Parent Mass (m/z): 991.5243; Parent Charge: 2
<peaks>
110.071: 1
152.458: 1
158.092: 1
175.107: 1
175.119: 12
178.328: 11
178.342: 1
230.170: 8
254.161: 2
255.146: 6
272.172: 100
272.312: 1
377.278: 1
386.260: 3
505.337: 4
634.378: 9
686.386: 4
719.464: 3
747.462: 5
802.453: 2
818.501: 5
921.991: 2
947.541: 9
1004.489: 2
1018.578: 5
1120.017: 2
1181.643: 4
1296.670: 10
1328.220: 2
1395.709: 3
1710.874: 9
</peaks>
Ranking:
1) FK(tmt)EIAEAYDVLSDPR, probability 99%
Modified residues: a TMT 6/10/11-plex tag on K2
Monoisotopic mass: 1981.0359 Da
Share of listed intensity explained: 85%
Protein: DnaJ homolog subfamily B member 1 (DNAJB1, P25685)
Residues: 45-59
Organism: Homo sapiens
Precursor neutral mass: 1981.034 Da
Stretches of unproven order: F1-K2, V10-D13
Peaks accounted for: 175.119 is y1 | 272.172 is y2 | 686.386 is y6 | 505.337 is b2 | 634.378 is b3 | 747.462 is b4 | 818.501 is b5 | 947.541 is b6 | 1018.578 is b7 | 1181.643 is b8 | 1296.670 is b9 | 1710.874 is b13 | 158.092 is y1-NH3 | 254.161 is y2-H2O | 255.146 is y2-NH3 | 719.464 is a4 | 230.170 is whole tag

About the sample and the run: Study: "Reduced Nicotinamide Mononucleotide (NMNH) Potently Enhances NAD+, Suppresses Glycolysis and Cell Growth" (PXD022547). The origin of the sample is Homo sapiens. Sample details: material: cultured cells. For digestion, trypsin was used. Fragment spectra were generated by HCD and measured on Orbitrap Fusion Lumos.